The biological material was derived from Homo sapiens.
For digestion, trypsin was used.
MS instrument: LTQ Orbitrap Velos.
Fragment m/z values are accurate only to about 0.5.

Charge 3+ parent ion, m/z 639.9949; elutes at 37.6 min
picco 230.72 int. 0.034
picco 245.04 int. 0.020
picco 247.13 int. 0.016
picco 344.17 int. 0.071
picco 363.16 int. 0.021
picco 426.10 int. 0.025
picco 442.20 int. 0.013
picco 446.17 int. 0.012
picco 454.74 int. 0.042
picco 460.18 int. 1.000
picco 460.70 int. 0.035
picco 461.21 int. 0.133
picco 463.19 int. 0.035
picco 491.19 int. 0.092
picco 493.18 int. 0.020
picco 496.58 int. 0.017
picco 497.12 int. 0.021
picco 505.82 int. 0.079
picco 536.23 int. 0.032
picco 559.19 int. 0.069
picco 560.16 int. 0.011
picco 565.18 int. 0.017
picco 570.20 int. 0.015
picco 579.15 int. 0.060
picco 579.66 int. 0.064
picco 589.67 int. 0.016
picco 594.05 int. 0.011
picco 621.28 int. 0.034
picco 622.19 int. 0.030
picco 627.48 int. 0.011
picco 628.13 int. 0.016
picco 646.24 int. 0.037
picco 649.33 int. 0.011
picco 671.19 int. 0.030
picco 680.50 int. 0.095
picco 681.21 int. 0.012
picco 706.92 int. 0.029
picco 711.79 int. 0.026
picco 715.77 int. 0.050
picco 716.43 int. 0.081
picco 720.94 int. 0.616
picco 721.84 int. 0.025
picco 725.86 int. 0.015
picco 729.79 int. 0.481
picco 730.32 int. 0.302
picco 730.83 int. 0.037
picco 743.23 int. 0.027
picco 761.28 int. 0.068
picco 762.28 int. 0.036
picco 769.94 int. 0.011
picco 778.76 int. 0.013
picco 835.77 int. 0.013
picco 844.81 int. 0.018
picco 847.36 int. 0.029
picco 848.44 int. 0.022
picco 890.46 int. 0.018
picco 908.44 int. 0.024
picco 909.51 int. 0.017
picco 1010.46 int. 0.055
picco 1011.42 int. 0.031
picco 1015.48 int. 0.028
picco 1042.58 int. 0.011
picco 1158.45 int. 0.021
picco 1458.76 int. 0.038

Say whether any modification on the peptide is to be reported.
The answer is no.

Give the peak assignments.
- 460.18: y_4+
- 720.94: b_13-H2O++
- 729.79: b_13++
- 680.50: b_12++
- 716.43: b_7-H2O+
- 505.82: b_9++
- 559.19: y_5+
- 761.28: y_7+
- 579.15: b_10++
- 1010.46: b_9+
- 454.74: y_8++
- 1458.76: b_13+
- 646.24: y_6+
- 762.28: y_7+ M+1
- 621.28: b_6+
- 230.72: y_4++
- 536.23: y_9++
- 1011.42: b_9+ M+1
- 847.36: b_8+
- 743.23: y_7-H2O+
- 908.44: y_8+
- 363.16: y_3+
- 909.51: y_8+ M+1
- 560.16: y_5+ M+1

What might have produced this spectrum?
* TEGPHVLLYFDSVPTSR | 99%